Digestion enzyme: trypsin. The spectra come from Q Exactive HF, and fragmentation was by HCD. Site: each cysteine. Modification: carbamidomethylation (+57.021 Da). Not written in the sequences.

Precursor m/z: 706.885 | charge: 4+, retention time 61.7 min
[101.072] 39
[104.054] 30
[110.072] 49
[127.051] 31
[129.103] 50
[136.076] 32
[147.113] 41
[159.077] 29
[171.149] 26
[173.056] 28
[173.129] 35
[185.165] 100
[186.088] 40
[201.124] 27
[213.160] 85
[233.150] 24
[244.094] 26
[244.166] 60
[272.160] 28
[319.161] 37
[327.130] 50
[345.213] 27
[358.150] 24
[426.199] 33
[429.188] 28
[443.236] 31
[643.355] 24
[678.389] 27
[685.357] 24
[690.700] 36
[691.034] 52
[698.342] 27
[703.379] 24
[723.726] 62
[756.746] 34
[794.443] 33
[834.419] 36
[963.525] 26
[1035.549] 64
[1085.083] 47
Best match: GDATVLVVGADDKVETRPIVASQAIGDK
Posterior probability: 90%
Modified residues: none
Formula: C121H206N34O43
Theoretical neutral mass: 2823.4978 Da
Matched intensity: 45%
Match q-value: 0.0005
Observed mass: 2823.511 Da
Peak labels:
101.072	immonium Q
129.103	y1-H2O
147.113	y1
173.056	b2
244.094	b3
272.160	ATV internal
319.161	y3
327.130	b4-H2O
426.199	b5-H2O
678.389	y13(2+)
690.700	y20(3+)
691.034	y20(3+) isotope
723.726	y21(3+)
756.746	y22(3+)
794.443	y23(3+)
1035.549	y20(2+)
1085.083	y21(2+)